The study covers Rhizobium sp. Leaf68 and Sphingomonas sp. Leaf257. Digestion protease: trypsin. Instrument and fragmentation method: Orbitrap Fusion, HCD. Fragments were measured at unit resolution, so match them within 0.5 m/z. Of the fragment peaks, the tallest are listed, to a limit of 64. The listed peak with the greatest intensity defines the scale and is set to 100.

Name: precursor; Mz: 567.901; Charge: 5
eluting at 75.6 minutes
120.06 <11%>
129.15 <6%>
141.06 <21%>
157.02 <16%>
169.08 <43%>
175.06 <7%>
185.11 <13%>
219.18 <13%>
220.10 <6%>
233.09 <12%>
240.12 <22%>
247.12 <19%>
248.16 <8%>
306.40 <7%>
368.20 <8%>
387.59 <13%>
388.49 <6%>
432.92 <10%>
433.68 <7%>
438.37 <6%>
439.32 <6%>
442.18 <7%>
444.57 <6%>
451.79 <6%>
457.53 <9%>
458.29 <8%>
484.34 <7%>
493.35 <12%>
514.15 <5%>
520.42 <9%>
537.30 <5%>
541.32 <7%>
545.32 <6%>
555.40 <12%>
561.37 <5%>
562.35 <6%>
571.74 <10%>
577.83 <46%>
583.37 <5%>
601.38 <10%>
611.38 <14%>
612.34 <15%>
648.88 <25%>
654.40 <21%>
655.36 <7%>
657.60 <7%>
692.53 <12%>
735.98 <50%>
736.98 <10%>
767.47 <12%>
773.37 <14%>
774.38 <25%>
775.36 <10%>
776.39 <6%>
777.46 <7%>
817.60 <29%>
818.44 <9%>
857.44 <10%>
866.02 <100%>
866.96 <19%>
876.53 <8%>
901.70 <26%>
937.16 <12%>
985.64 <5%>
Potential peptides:
  ALGAELVLVPAAPYSSPC(+57.02)HFVHTSRR, 0.99
Modified residues: carbamidomethylation on C18; Molecular formula: C127H199N37O35S; Calculated mass: 2834.4650 Da; Intensity explained: 48%; Measured neutral mass: 2834.469 Da
Explained peaks: immonium F at 120.06; y1 at 175.06; b2 at 185.11; b5 at 442.18; y7(2+) at 451.79; y8(2+) at 520.42; b6-H2O at 537.30; b6 at 555.40; y14(3+) at 577.83; y10(2+) at 648.88; b7 at 654.40; b7 M+1 at 655.36; y11(2+) at 692.53; y12(2+) at 735.98; b8 at 767.47; b22(3+) at 773.37; y13(2+) at 817.60; y14(2+) at 866.02; y15(2+) at 901.70; y16(2+) at 937.16; y17(2+) at 985.64